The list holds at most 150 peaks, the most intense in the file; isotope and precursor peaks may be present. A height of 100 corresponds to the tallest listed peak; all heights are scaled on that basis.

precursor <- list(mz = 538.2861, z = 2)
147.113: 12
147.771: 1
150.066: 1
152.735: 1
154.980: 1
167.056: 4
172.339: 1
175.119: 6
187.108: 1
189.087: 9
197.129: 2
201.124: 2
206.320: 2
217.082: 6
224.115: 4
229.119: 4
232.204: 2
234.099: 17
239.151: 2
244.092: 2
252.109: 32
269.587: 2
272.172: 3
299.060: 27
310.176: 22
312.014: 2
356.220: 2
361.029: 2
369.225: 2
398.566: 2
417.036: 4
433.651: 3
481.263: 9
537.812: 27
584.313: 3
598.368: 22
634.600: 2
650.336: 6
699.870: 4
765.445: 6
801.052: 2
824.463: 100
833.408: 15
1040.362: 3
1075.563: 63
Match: GGHPEPVLNR, probability 90%
PTMs: none
Calculated monoisotopic mass: 1074.5570 Da
Precursor error: +0.6 ppm
From protein: Microtubule cross-linking factor 1 (Mtcl1, Q3UHU5)
Precursor neutral mass: 1074.558 Da
Order not shown by the fragments: P4-E5, P6-N9
Labelled peaks: y7 (824.463); precursor (1075.563); b3 (252.109); y5 (598.368); b3-H2O (234.099); y8²⁺ (481.263); y1 (175.119); a3 (224.115); int. PV (197.129)

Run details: Sample organism: Mus musculus. Experimental condition: material: RNA pull-down eluate from differentiated neuronal cell lysate; extract: desthiobiotinylated RNA affinity purification. Digestion protease: trypsin. Acquisition instrument: Q Exactive HF. Note that fragments of known charge are reported as if singly charged.